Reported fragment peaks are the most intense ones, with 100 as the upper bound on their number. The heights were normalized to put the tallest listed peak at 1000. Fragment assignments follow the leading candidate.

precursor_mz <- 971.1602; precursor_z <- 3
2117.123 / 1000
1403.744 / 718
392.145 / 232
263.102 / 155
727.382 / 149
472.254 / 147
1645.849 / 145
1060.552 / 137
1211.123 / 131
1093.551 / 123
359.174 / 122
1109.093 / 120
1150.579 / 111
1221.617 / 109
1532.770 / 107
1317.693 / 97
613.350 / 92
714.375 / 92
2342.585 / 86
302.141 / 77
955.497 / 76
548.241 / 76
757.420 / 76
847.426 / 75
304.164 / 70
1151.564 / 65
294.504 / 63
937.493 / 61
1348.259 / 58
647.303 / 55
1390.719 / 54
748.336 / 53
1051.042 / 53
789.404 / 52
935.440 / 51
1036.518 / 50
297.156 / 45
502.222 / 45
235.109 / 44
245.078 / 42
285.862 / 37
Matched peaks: {"y(5)": 613.350, "y(6) +N": 727.382, "y(8) +ID": 955.497, "y(12)": 1403.744, "y(13) +E": 1532.770, "y(14) +L": 1645.849, "y(16)^2 +N[Deamidated]I": 937.493, "y(19)^2 +VPF": 1109.093, "y(21)^2 +GF": 1211.123, "b(2) +FD": 263.102, "b(3) +E": 392.145, "b(5) +VG": 548.241, "y(18)-17^2": 1051.042, "a(2)": 235.109, "int. DE": 245.078, "int. VGF": 304.164}
Proposed peptide: FDEVGFVPFN[Deamidated]ILEPITHIDNPVQNR
Reliability: 85%
Modified residues: deamidation on N10; Formula: C134H199N33O40; Calculated mass: 2910.4552 Da; Precursor error: +1.2 ppm; Share of listed intensity explained: 44%; Backbone bonds with an ion: 12 of 24; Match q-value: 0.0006; From protein: Epidermal growth factor receptor kinase substrate 8-like protein 1 isoform X1 (eps8l1b, A0A8M2BI52); Location: 455-479; Species: Danio rerio; Precursor neutral mass: 2910.459 Da; Stretches of unproven order: F1-D2, V7-F9, N10-I11, P14-H17, I18-D19, P21-R25

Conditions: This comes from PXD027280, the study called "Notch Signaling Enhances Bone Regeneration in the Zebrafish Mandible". The specimen is from Danio rerio. Sample details: material: regenerating mandible tissue. The protein sample was treated with trypsin for digestion. Instrument of acquisition: Q Exactive HF. Note that fragments of known charge are reported as if singly charged.